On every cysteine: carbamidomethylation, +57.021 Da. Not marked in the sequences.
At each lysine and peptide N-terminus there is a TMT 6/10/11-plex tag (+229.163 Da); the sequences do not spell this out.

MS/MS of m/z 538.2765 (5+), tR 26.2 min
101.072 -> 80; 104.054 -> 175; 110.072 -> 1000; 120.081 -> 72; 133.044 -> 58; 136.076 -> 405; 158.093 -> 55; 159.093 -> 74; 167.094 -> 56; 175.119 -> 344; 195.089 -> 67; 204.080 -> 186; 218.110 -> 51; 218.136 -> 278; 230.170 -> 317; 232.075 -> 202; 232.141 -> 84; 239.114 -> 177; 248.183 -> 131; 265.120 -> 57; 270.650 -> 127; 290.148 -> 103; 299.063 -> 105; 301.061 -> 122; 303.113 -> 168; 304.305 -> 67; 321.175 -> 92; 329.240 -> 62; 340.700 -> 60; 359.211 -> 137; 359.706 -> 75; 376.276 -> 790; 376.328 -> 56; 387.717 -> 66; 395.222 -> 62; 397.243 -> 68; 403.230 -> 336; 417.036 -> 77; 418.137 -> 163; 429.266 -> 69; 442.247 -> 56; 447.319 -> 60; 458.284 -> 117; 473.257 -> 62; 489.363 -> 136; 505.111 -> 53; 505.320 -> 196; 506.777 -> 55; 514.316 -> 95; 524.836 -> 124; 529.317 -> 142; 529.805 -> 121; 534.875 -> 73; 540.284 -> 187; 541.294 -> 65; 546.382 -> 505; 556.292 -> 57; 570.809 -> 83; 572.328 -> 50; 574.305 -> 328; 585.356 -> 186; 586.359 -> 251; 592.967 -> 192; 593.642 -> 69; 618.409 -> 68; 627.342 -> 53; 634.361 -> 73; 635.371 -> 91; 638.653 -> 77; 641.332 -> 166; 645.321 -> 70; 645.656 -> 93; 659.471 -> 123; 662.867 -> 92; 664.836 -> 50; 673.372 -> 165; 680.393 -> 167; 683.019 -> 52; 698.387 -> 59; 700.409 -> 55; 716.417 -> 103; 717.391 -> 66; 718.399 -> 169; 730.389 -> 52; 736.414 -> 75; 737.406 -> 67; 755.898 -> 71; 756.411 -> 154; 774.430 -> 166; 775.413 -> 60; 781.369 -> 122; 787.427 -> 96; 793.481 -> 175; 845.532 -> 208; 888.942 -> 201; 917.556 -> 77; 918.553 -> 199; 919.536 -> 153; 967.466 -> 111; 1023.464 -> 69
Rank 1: ENTVTHPERPWDQGGITHLDR
Confidence: very high
Modifications: only the fixed ones
Precursor mass error: +1.7 ppm
Intensity explained: 37%
Backbone bonds with an ion: 12 of 20
Source protein: Protein O-linked-mannose beta-1,4-N-acetylglucosaminyltransferase 2 (Pomgnt2, Q5NDF0)
Location: 399-419
Species: Rattus norvegicus
Measured neutral mass: 2686.346 Da
Fragment annotation: 175.119 (y1), 290.148 (y2), 403.230 (y3), 540.284 (y4), 270.650 (y4++), 641.332 (y5), 321.175 (y5++), 888.942 (y15++), 592.967 (y15+++), 638.653 (y16+++), 359.211 (b1), 473.257 (b2), 574.305 (b3), 673.372 (b4), 774.430 (b5), 967.466 (b15++), 645.321 (b15+++), 683.019 (b16+++), 158.093 (y1-NH3), 736.414 (y6-H2O), 737.406 (y6-NH3), 556.292 (b3-H2O), 756.411 (b5-H2O), 534.875 (p-NH3^5), 781.369 (PERPWD internal), 101.072 (imm. Q), 110.072 (imm. H), 159.093 (imm. W), 230.170 (tag ion), 645.656 (b15+++ isotope)

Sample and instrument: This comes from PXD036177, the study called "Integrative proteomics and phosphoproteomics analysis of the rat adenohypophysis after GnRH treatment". Species sampled: Rattus norvegicus. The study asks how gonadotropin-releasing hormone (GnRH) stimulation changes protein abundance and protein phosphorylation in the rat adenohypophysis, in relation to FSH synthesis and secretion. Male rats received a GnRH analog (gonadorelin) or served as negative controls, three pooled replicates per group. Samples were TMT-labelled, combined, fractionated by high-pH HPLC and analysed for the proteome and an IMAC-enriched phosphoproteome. Recorded for this sample: material: adenohypophysis; multiplexed conditions: negative control and GnRH (gonadorelin) treated. The peptides come from proteins digested with trypsin. The spectra come from Q Exactive HF, and fragmentation was by HCD.